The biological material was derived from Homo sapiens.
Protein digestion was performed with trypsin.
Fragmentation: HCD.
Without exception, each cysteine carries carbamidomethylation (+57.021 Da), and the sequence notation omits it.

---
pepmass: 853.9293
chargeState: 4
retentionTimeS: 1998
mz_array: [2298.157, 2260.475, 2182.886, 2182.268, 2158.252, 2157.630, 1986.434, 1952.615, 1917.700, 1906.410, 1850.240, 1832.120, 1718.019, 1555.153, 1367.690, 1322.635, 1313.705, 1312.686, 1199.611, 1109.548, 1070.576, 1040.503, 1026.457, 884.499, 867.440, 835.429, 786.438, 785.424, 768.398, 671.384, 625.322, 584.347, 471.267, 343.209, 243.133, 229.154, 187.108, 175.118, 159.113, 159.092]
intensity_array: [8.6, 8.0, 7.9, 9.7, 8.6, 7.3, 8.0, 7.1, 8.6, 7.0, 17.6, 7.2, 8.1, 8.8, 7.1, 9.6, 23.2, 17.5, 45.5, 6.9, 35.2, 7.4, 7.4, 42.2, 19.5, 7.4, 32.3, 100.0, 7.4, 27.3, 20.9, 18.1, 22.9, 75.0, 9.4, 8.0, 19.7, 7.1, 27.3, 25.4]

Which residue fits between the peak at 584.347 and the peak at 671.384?
The spacing of 87.037 matches serine (S), whose residue mass is 87.032.

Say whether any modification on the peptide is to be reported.
No, nothing to report.

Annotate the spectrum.
- 175.118: y1
- 343.209: y3
- 471.267: y4
- 584.347: y5
- 671.384: y6
- 785.424: y7
- 884.499: y8
- 1070.576: y9
- 1199.611: y10
- 1312.686: y11
- 187.108: b2
- 625.322: b6
- 867.440: b8
- 1109.548: b10
- 768.398: y7-NH3
- 1322.635: b12-NH3
- 159.113: a2
- 243.133: int LE
- 159.092: imm W

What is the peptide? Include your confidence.
SVNPNLQNLEETIEYNEILEWVNSLQPAR
Confidence in the match: very strong
Alternatives: none found